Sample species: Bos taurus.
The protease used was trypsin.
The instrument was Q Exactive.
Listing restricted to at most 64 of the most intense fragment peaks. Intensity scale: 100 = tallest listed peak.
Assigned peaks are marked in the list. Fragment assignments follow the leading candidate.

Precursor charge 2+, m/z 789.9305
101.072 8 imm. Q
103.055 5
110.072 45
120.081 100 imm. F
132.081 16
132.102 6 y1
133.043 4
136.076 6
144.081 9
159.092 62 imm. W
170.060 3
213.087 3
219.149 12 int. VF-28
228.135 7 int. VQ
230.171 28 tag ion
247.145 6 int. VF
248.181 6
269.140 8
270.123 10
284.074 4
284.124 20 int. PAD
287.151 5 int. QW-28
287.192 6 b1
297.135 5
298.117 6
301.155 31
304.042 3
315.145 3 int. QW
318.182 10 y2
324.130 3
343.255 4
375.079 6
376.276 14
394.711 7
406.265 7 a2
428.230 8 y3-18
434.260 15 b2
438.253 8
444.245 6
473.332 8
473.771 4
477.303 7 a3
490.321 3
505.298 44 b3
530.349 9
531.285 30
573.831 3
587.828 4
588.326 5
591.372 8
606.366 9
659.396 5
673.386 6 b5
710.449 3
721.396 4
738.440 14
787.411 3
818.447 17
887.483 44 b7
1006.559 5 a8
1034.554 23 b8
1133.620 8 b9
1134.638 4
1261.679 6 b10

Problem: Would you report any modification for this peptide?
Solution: Yes, modified as follows: a TMT 6/10/11-plex tag on the N-terminus.

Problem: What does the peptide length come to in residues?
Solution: Length: 12 residues.

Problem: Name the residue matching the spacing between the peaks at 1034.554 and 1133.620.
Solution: Subtraction gives 99.066, which matches the residue mass of valine (V) (99.068).

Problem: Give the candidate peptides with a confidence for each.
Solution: (+229.16)-GFAPADVFVQWL
Estimated confidence: 99%
Not ruled out: nothing close

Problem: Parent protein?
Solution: Ig-like domain-containing protein (G5E5T5), residues 410 to 421 (not unique: other genes encoding it, 3).

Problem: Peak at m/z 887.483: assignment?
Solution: m/z 887.483, ion b7, the first 7 residues (GFAPADV), charge 1+.

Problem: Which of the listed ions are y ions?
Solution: y1 and y2.

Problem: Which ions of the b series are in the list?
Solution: b1, b2, b3, b5, b7, b8, b9 and b10.